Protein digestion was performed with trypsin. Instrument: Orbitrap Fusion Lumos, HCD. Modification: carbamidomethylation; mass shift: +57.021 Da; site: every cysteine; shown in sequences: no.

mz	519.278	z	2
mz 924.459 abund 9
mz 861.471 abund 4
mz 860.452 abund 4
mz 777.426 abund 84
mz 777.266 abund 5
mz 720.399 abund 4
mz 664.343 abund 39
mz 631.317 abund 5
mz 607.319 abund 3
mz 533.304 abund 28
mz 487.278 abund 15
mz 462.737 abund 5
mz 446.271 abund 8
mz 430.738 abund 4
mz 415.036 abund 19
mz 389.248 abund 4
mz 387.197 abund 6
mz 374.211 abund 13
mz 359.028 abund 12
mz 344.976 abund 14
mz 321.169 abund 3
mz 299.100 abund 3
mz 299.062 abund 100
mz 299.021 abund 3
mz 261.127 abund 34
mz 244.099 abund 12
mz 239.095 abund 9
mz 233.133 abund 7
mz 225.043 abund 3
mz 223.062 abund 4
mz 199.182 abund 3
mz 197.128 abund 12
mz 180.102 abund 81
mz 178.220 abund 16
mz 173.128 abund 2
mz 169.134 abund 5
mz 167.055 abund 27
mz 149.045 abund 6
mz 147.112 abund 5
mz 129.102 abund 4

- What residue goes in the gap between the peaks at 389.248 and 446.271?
  The gap is 57.023, which matches glycine (G), residue mass 57.021.

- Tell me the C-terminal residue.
  Residue: lysine (K).

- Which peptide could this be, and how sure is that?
  #1 LM(+15.99)LMSGK(+114.04)K (99%)

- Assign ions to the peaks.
  y1 at 147.112; y2 at 389.248; y3 at 446.271; y4 at 533.304; y5 at 664.343; y6 at 777.426; y7 at 924.459; y7 2+ at 462.737; b2 at 261.127; b3 at 374.211; y1-H2O at 129.102; y7-CH4SO 2+ at 430.738; b2-CH4SO at 197.128; a2 at 233.133; parent-CH4SO 2+ at 487.278; internal SGK(+114.04) at 387.197